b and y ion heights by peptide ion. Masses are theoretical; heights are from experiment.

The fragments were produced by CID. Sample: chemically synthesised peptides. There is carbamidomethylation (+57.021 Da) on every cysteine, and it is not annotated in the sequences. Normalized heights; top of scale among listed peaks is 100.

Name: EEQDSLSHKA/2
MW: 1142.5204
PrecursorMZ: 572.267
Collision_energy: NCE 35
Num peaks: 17
218.150 39 y2
259.092 15 b2
355.209 39 y3
379.196 5 y7 2+
442.241 88 y4
443.225 49 y8 2+
463.696 17 b8 2+
502.178 5 b4
507.746 34 y9 2+
527.744 80 b9 2+
555.325 81 y5
642.357 100 y6
702.294 14 b6
757.384 69 y7
789.326 3 b7
885.442 49 y8
926.385 27 b8

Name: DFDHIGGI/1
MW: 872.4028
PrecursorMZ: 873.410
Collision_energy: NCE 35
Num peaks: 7
496.288 13 y5
515.188 50 b4
611.315 18 y6
628.273 100 b5
685.294 32 b6
742.315 59 b7
758.383 16 y7

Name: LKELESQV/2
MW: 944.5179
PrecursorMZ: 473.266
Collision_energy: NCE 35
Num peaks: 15
242.186 31 b2
246.145 7 y2
333.177 66 y3
350.697 4 b6 2+
371.229 9 b3
414.727 31 b7 2+
416.724 2 y7 2+
462.219 27 y4
484.313 46 b4
575.304 6 y5
613.356 100 b5
700.388 15 b6
704.346 46 y6
828.446 51 b7
832.441 5 y7

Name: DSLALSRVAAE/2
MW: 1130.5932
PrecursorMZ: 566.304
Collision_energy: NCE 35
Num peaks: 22
203.066 1 b2
219.098 34 y2
290.135 11 y3
316.150 6 b3
372.206 1 b7 2+
387.187 14 b4
389.203 14 y4
421.740 3 b8 2+
457.259 17 b9 2+
465.274 7 y9 2+
492.777 51 b10 2+
500.271 53 b5
508.790 7 y10 2+
545.304 14 y5
587.304 5 b6
632.336 26 y6
743.405 19 b7
745.420 17 y7
816.457 13 y8
842.473 34 b8
913.510 100 b9
984.547 35 b10